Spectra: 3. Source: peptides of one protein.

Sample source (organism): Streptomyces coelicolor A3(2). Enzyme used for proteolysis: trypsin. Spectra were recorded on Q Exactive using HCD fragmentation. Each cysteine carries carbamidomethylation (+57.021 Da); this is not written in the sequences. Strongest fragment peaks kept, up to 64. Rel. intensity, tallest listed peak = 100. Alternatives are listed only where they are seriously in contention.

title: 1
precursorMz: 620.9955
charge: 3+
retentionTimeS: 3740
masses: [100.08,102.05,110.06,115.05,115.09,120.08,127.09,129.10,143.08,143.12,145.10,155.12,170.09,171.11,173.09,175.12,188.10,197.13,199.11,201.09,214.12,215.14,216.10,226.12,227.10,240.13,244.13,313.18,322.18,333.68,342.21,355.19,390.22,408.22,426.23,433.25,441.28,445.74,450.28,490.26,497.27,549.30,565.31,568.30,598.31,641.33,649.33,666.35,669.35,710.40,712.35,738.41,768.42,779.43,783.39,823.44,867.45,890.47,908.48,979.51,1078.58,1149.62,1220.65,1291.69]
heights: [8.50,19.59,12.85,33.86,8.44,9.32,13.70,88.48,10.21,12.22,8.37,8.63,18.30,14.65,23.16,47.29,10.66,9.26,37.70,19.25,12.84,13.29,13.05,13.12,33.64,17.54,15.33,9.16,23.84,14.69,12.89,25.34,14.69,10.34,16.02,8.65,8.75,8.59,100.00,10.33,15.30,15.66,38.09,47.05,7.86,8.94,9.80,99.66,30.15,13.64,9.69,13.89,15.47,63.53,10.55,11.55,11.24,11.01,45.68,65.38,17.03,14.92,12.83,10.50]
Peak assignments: 102.05 -> immonium E | 115.05 -> b1 | 115.09 -> internal AA-CO | 120.08 -> immonium F | 143.08 -> internal AA | 143.12 -> internal AV-CO | 171.11 -> internal AV | 173.09 -> internal AE-CO | 175.12 -> y1 | 188.10 -> a2 | 197.13 -> internal LT-H2O | 199.11 -> internal TP | 201.09 -> internal AE | 214.12 -> internal AAA | 215.14 -> internal LT | 216.10 -> b2 | 227.10 -> internal PE | 244.13 -> internal DK | 313.18 -> internal AAAV | 322.18 -> y2 | 333.68 -> y5^2 | 342.21 -> internal KAAA | 355.19 -> internal PEK | 390.22 -> y6^2 | 426.23 -> internal PEKA | 433.25 -> y3-NH3 | 445.74 -> y7-H2O^2 | 450.28 -> y3 | 490.26 -> y8^2 | 497.27 -> internal PEKAA | 549.30 -> y15^3 | 565.31 -> y4 | 568.30 -> internal PEKAAA | 598.31 -> b12^2 | 649.33 -> y5-NH3 | 666.35 -> y5 | 710.40 -> y13^2 | 712.35 -> b7 | 779.43 -> y6 | 783.39 -> b8 | 823.44 -> y15^2 | 890.47 -> y7-H2O | 908.48 -> y7 | 979.51 -> y8 | 1078.58 -> y9 | 1149.62 -> y10 | 1220.65 -> y11 | 1291.69 -> y12
Assignment: [Carbamyl]-ATPEKAAAVAELTDKFR
Reliability: strong

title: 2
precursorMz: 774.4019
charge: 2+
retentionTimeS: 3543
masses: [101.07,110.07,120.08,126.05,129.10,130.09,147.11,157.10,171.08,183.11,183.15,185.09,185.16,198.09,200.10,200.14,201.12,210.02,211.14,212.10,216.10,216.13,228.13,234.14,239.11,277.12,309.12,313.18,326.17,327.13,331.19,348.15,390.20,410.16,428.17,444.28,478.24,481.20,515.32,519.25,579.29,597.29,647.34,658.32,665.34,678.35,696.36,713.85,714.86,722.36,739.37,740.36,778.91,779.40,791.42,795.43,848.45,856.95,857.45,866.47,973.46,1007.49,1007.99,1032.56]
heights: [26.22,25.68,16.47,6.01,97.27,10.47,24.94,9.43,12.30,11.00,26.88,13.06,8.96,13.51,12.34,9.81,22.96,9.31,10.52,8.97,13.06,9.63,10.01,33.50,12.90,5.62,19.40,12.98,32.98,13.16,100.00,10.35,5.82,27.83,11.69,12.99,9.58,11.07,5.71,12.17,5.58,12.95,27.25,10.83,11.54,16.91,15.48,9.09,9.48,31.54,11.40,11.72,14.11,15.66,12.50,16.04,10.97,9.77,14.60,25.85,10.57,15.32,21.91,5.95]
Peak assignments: 101.07 -> a1 | 120.08 -> immonium F | 129.10 -> y1-H2O | 130.09 -> y1-NH3 | 147.11 -> y1 | 198.09 -> b2-H2O | 216.10 -> b2 | 216.13 -> y2-H2O | 234.14 -> y2 | 313.18 -> y3-H2O | 327.13 -> b3-NH3 | 331.19 -> y3 | 348.15 -> internal FQ[Deamidated]A | 390.20 -> internal LFQ[Deamidated] | 428.17 -> b4-NH3 | 444.28 -> y4 | 515.32 -> y5 | 739.37 -> b7-H2O | 791.42 -> y7 | 1032.56 -> y9
Assignment: QSQTAQLFQ[Deamidated]ALPSK
Reliability: strong

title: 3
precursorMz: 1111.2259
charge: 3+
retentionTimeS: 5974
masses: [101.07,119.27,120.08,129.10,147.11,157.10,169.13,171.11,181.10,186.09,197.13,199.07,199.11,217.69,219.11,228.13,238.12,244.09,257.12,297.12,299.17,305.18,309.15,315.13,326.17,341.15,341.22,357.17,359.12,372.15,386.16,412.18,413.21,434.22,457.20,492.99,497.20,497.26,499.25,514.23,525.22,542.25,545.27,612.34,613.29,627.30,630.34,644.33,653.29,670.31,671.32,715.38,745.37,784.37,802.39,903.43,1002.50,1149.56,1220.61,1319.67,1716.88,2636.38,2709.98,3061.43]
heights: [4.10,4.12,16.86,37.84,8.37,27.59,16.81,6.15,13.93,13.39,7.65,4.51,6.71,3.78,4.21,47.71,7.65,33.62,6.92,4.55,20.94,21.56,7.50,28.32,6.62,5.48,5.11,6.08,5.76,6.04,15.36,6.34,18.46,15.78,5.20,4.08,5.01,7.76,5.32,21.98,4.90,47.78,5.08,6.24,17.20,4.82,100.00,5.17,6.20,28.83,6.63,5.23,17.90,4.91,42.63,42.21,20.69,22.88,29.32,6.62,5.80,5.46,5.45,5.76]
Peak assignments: 101.07 -> immonium Q | 120.08 -> immonium F | 129.10 -> a1 | 147.11 -> y1 | 157.10 -> b1 | 169.13 -> internal PV-CO | 171.11 -> internal GI | 181.10 -> internal PT-H2O | 186.09 -> internal AN | 197.13 -> internal PV | 199.11 -> internal PT | 219.11 -> internal FA | 228.13 -> b2 | 244.09 -> internal NE | 257.12 -> internal AAN | 297.12 -> internal ANE-H2O | 299.17 -> b3 | 305.18 -> y3 | 315.13 -> internal ANE | 326.17 -> internal PVE | 357.17 -> internal DQL | 359.12 -> internal DDQ | 372.15 -> internal NEAG | 386.16 -> internal AANE | 413.21 -> b4 | 434.22 -> y4 | 525.22 -> b5-NH3 | 542.25 -> b5 | 612.34 -> y6-H2O | 613.29 -> b6 | 630.34 -> y6 | 653.29 -> b7-NH3 | 670.31 -> b7 | 745.37 -> y7 | 784.37 -> y8-H2O | 802.39 -> y8 | 903.43 -> y9 | 1002.50 -> y10 | 1149.56 -> y11 | 1220.61 -> y12 | 1319.67 -> y13 | 1716.88 -> y18
Assignment: [Carbamyl]-IAANEAGITLDDQLFAGPTAVAFVTGDPVESAK
Reliability: strong

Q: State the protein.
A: Large ribosomal subunit protein uL10 (rplJ, P41103).

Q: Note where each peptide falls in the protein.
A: ATPEKAAAVAELTDKFR (2-18), IAANEAGITLDDQLFAGPTAVAFVTGDPVESAK (59-91), QSQTAQLFQALPSK (144-157).

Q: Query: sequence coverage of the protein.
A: Sequence coverage: 64/176 residues, 36%.